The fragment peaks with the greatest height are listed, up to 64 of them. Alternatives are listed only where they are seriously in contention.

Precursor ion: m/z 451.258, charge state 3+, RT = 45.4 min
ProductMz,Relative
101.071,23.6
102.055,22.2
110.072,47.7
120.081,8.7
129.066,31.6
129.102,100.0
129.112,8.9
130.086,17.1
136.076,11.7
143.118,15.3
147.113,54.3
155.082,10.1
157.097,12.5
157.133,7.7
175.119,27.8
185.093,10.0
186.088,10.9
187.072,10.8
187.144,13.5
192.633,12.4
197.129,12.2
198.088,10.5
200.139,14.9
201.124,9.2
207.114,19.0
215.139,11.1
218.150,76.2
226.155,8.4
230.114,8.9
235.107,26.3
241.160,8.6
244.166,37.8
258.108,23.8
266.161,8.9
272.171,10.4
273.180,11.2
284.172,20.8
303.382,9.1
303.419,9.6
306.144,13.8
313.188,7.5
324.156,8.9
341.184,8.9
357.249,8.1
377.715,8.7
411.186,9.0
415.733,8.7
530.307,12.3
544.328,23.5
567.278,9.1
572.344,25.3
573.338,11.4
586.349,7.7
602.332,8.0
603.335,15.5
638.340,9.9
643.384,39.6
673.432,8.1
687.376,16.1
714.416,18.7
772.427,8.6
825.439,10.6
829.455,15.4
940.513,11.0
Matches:
- VKSPPEAGTQLPK (99%)
Monoisotopic mass: 1350.7507 Da
Bonds covered: 7 of 12
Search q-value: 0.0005
Source protein: Protein GPR107 (GPR107, Q5VW38)
Species: Homo sapiens
Observed mass: 1350.752 Da
Stretches of unproven order: V1-P4, P5-E6, T9-Q10
Fragment assignments: Q immonium = 101.07, E immonium = 102.06, y1-H2O = 129.10, y1-NH3 = 130.09, y1 = 147.11, y2-H2O = 226.16, AGT internal = 230.11, y2 = 244.17, EAG internal = 258.11, PPE-H2O internal = 306.14, y6-H2O^2+ = 313.19, PPE internal = 324.16, y3 = 357.25, SPPE internal = 411.19, y5 = 586.35, b12^2+ = 603.34, b6 = 638.34, y6 = 643.38, y7 = 714.42, y8-H2O = 825.44, y9 = 940.51

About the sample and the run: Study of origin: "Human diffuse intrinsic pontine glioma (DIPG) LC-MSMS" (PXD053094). Derived from Homo sapiens. The sample: material: anti-Flag immunoprecipitate from whole-cell lysate; extract: Flag affinity pull-down, SDS-PAGE gel bands. Proteins were subjected to digestion with trypsin. The instrument in this experiment was Q Exactive HF; ions were fragmented by HCD.